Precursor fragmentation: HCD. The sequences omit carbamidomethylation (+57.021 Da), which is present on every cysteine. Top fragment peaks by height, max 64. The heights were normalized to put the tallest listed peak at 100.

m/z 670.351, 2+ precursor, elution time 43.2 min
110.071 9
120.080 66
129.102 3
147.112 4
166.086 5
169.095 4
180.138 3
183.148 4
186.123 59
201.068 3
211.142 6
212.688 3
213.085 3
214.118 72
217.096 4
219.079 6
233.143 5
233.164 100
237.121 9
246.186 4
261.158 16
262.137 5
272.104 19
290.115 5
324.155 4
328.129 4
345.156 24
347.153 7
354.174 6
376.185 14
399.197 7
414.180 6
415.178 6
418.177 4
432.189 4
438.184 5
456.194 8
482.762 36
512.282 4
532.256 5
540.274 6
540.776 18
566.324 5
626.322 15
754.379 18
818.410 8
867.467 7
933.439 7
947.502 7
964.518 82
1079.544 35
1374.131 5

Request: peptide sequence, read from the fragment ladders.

The neutral mass calculated from the precursor m/z 670.351 and charge 2+ is 1338.687 Da.

y series, read from the C-terminus, starting from water plus a proton (19.018):
y1 147.112: +128.094 = K
y2 262.137: +115.025 = D
y3 399.197: +137.060 = H
y4 512.282: +113.085 = L/I
y5 626.322: +114.040 = N
y6 754.379: +128.057 = Q
y7 867.467: +113.088 = L/I
y8 964.518: +97.051 = P
y9 1079.544: +115.026 = D
Interval from the last y ion to the full peptide (MH+): 260.15 = a gap that fits F + L/I (order open)

Reading the b ions from the N-terminus, with a proton (1.007) as the start:
b2 261.158: +260.151 = a gap that fits F + L/I (order open)
b3 376.185: +115.027 = D

Partial sequence: [260.151]DPLQNLHDK. Each L may be isoleucine.

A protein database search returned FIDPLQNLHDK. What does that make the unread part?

Gap 260.151 -> FI (260.152)
The peptide's calculated mass is 1338.693 Da.

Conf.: very high, 99%
Labelled peaks:
110.07	immonium H
120.08	immonium F
129.10	y1-18
147.11	y1
183.15	PL-28 internal
211.14	PL internal
213.09	DP internal
233.16	a2
261.16	b2
262.14	y2
376.19	b3
399.20	y3
482.76	y8^2+
512.28	y4
540.27	y9^2+
566.32	PLQNL internal
626.32	y5
754.38	y6
867.47	y7
947.50	y8-17
964.52	y8
1079.54	y9